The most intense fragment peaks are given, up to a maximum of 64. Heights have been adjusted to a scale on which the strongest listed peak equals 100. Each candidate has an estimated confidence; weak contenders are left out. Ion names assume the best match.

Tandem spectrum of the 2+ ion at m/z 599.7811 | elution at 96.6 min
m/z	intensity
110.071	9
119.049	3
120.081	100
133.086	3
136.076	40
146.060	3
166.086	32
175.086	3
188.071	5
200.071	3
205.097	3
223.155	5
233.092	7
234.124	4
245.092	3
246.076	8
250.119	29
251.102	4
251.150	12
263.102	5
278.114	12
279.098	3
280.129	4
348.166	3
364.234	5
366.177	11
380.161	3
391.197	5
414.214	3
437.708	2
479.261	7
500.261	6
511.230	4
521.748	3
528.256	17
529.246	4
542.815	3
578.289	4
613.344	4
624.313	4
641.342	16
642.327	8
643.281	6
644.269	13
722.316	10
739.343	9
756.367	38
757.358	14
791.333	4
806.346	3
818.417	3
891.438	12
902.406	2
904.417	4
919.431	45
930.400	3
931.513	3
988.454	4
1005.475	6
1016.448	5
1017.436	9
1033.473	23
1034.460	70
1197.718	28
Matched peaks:
166.086: y1 +F
280.129: y2 +N
278.114: b2 +NY
391.197: b3 +L
528.256: b4 +H
641.342: b5 +L
756.367: b6 +D
919.431: b7 +Y
1033.473: b8 +N
263.102: y2-NH3
791.333: y6-NH3
904.417: y7-NH3
511.230: b4-NH3
624.313: b5-NH3
739.343: b6-NH3
902.406: b7-NH3
1016.448: b8-NH3
250.119: a2
500.261: a4
613.344: a5
891.438: a7
1005.475: a8
223.155: int. LH-CO
251.102: int. DY-CO
251.150: int. LH
279.098: int. DY
364.234: int. LHL
366.177: int. HLD
414.214: int. YLH
479.261: int. LHLD
110.071: Imm-H
120.081: Imm-F
136.076: Imm-Y
Putative peptide: NYLHLDYNF - very high, 99%
Elemental formula: C57H75N13O16; Precursor mass error: +1.8 ppm; Explained intensity: 67%; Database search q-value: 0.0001; Measured neutral mass: 1197.548 Da; Order not fixed by the main ion series: N1-Y2

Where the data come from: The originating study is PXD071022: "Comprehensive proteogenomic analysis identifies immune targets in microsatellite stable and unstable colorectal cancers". The sample under study is from Homo sapiens. Recorded for this sample: material: primary tumor tissue (sigmoid colon); clinical group: colon adenocarcinoma; extract: HLA class I peptides (W6/32 immunoprecipitation). Sample preparation did not include digestion with a protease. Spectra from Orbitrap Ascend.